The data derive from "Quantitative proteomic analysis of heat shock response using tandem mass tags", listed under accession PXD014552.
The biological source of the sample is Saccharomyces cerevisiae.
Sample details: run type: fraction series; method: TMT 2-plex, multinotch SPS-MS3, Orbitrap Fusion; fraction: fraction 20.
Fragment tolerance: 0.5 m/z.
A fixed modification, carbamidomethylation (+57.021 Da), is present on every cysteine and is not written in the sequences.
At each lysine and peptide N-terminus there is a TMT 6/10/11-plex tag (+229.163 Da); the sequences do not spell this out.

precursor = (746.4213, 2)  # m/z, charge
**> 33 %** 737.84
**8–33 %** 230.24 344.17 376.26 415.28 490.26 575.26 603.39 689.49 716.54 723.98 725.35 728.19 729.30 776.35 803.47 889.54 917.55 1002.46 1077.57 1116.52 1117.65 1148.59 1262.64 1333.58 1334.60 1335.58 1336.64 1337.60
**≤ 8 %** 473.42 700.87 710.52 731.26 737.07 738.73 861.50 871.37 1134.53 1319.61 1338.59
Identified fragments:
376.26 y1
490.26 y2
603.39 y3
716.54 y4
803.47 y5
917.55 y6
1077.57 y7
1148.59 y8
344.17 b1
415.28 b2
575.26 b3
776.35 b5
889.54 b6
1002.46 b7
1116.52 b8
473.42 y2-NH3
871.37 b6-H2O
861.50 a6
737.84 parent-H2O++
1117.65 b8 M+1
Match: NACNSIINK (confidence 0.99)
Chemical formula: C57[13C]8H112N16[15N]2O19S | Calculated mass: 1490.8281 Da | Precursor error: -0.0 ppm | Bonds covered: 8 of 8 | Source protein: DNA-directed RNA polymerase II subunit RPB11 (RPB11, P38902) | Location: 89-97 | Taxon: Saccharomyces cerevisiae | Neutral mass: 1490.828 Da | Residues the ladder does not order: none